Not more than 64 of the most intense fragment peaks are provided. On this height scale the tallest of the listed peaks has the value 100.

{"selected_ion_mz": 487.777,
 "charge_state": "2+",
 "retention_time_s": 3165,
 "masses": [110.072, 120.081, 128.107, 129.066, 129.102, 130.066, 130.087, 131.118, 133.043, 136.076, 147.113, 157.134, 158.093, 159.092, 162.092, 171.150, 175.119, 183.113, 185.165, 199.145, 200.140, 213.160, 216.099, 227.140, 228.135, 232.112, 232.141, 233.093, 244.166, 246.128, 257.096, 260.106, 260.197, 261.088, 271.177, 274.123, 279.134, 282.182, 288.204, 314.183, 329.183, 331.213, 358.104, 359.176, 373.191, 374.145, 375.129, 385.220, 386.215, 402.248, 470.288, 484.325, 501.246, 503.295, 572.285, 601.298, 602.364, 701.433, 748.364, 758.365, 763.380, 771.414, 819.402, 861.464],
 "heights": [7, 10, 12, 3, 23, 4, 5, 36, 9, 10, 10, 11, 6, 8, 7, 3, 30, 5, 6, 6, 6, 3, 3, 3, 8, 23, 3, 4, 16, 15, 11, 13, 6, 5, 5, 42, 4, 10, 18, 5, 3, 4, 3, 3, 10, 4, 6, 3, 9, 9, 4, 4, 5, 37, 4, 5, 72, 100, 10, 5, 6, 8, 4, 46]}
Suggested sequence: IC[+57.0215]VVTAGVR (99%)
Modifications: carbamidomethylation on C2 | Elemental formula: C41H75N13O12S | Calculated mass: 973.5379 Da | Matched intensity: 58% | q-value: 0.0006 | Protein's organism: Bombyx mori
Peak identities:
175.12: y1
331.21: y3
402.25: y4
503.30: y5
602.36: y6
701.43: y7
861.46: y8
274.12: b2
373.19: b3
158.09: y1-NH3
314.18: y3-NH3
385.22: y4-NH3
246.13: a2
129.07: internal AG
171.15: internal VV-CO
199.15: internal VV
228.14: internal AGV
232.11: internal C[+57.0215]V-CO
260.11: internal C[+57.0215]V
329.18: internal VTAG
359.18: internal C[+57.0215]VV
133.04: immonium C(cam)

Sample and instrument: The sample was prepared from Bombyx mori. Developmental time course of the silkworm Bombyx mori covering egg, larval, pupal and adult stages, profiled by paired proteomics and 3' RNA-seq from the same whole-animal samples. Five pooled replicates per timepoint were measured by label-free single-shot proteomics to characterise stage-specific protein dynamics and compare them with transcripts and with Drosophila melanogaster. Proteolytic enzyme: trypsin. Instrument: Orbitrap Exploris 480; fragmentation: HCD.